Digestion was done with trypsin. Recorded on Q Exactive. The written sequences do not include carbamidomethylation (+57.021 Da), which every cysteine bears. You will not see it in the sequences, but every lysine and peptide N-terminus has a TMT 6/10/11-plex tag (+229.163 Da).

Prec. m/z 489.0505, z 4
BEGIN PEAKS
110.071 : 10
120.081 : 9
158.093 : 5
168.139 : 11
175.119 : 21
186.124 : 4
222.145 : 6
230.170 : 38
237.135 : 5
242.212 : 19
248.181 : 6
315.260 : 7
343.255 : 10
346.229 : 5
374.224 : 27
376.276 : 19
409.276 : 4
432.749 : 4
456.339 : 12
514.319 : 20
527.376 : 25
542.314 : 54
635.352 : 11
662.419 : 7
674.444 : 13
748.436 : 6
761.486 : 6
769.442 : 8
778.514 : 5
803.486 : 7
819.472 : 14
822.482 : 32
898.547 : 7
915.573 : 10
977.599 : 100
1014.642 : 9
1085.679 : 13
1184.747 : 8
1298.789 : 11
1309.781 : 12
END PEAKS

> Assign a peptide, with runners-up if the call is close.
  GSPAINVAVHVFRK: 0.99

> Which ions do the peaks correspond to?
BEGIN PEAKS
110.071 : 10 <imm H>
120.081 : 9 <imm F>
158.093 : 5 <?>
168.139 : 11 <?>
175.119 : 21 <?>
186.124 : 4 <?>
222.145 : 6 <?>
230.170 : 38 <tag ion>
237.135 : 5 <?>
242.212 : 19 <?>
248.181 : 6 <?>
315.260 : 7 <?>
343.255 : 10 <?>
346.229 : 5 <a2>
374.224 : 27 <b2>
376.276 : 19 <y1>
409.276 : 4 <?>
432.749 : 4 <?>
456.339 : 12 <?>
514.319 : 20 <a4>
527.376 : 25 <?>
542.314 : 54 <b4>
635.352 : 11 <?>
662.419 : 7 <y3-NH3>
674.444 : 13 <?>
748.436 : 6 <?>
761.486 : 6 <y4-NH3>
769.442 : 8 <b6>
778.514 : 5 <y4>
803.486 : 7 <?>
819.472 : 14 <?>
822.482 : 32 <?>
898.547 : 7 <y5-NH3>
915.573 : 10 <y5>
977.599 : 100 <?>
1014.642 : 9 <y6>
1085.679 : 13 <y7>
1184.747 : 8 <y8>
1298.789 : 11 <y9>
1309.781 : 12 <?>
END PEAKS

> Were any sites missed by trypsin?
Missed cleavages: 1; C-terminal to R13.

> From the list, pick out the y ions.
y1, y4, y5, y6, y7, y8 and y9.

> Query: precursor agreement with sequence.
theoretical_mz=489.0504; error=+0.2 ppm.